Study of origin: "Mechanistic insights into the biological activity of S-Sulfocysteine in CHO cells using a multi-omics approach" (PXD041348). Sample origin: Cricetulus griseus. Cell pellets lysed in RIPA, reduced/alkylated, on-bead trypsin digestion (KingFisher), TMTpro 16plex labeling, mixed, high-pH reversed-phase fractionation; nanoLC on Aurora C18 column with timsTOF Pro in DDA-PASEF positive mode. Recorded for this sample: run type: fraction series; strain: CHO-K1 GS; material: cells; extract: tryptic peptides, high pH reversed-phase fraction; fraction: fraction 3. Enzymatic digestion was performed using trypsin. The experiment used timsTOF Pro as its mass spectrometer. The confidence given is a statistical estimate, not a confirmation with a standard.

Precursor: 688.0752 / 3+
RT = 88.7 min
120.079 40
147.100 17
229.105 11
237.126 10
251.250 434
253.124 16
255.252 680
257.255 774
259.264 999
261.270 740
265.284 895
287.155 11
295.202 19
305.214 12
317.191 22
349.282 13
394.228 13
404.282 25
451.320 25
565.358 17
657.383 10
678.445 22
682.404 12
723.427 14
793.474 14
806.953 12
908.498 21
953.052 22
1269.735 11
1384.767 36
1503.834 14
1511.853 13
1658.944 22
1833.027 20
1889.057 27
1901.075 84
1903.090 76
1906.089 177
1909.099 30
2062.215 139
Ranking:
* [TMTpro]-VFNGK[TMTpro]DDINK[TMTpro] (probable, 90%)
Formula: C74[13C]21H155N17[15N]6O26
Calculated monoisotopic mass: 2061.2040 Da
Precursor mass error: -0.1 ppm
Intensity explained: 7%
Bonds covered: 7 of 9
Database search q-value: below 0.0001
Measured neutral mass: 2061.204 Da
Stretches of unproven order: N3-K5
Peaks accounted for:
* 120.08 = immonium F
* 305.21 = tag ion
* 404.28 = b1+
* 451.32 = y1+
* 565.36 = y2+
* 678.45 = y3+
* 682.40 = precursor-NH3+++
* 793.47 = y4+
* 908.50 = y5+
* 1269.74 = b6+
* 1384.77 = b7+
* 1511.85 = y8+
* 1658.94 = y9+
* 2062.22 = precursor+